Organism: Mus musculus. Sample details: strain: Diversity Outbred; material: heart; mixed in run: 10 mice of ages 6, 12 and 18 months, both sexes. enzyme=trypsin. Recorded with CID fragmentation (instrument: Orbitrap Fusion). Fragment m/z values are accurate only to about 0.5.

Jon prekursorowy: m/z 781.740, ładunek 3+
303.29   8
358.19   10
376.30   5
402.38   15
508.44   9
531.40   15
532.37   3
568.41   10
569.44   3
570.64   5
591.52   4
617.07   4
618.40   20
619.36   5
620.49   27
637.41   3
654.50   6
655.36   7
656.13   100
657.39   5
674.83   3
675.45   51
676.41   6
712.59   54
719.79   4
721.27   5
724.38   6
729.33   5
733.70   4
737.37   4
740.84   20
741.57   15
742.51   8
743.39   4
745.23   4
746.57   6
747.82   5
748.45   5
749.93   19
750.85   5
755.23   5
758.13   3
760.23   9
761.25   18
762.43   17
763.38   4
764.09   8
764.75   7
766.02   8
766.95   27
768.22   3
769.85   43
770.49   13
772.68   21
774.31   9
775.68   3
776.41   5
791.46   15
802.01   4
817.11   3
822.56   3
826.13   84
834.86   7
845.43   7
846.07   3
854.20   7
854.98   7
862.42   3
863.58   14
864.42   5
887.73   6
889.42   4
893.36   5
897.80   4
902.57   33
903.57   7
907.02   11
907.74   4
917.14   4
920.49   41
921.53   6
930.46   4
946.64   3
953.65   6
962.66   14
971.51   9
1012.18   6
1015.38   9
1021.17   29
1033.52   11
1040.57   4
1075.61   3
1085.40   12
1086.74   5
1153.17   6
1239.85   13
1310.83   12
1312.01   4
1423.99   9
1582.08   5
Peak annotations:
  303.29 y2+ +QR
  402.38 y3+ +V
  531.40 y4+ +E
  618.40 y5+ +S
  675.45 y6+ +G
  762.43 y7+ +S
  920.49 y9+ +GT
  1033.52 y10+ +L
  358.19 b1+ +[TMT6plex]-Q
  568.41 b3+ +PI
  1239.85 b9+
  620.49 b9++
  1310.83 b10+ +A
  656.13 b10++
  1423.99 b11+ +L
  712.59 b11++
  740.84 b12++ +G
  1582.08 b13+ +T
  791.46 b13++
  907.02 b16++ +SGS
  971.51 b17++ +E
  1021.17 b18++ +V
  1085.40 b19++ +Q
  657.39 y6-H2O+
  902.57 y9-H2O+
  508.44 y10-H2O++
  822.56 b6-NH3+
  826.13 b14-H2O++
  962.66 b17-H2O++
  863.58 y8+ or b15++
  532.37 y4+ isotope
  569.44 b3+ isotope
  619.36 y5+ isotope
  676.41 y6+ isotope
  763.38 y7+ isotope
  921.53 y9+ isotope
  1312.01 b10+ isotope
Match: [TMT6plex]-QPISSPWDVALGTSGSEVQR [almost certain, 99%]
Mods: a TMT 6/10/11-plex tag on the N-terminus | Calculated mass: 2342.2069 Da | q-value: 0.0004 | Organism: Mus musculus | Residues the ladder does not order: P2-I3, S4-V9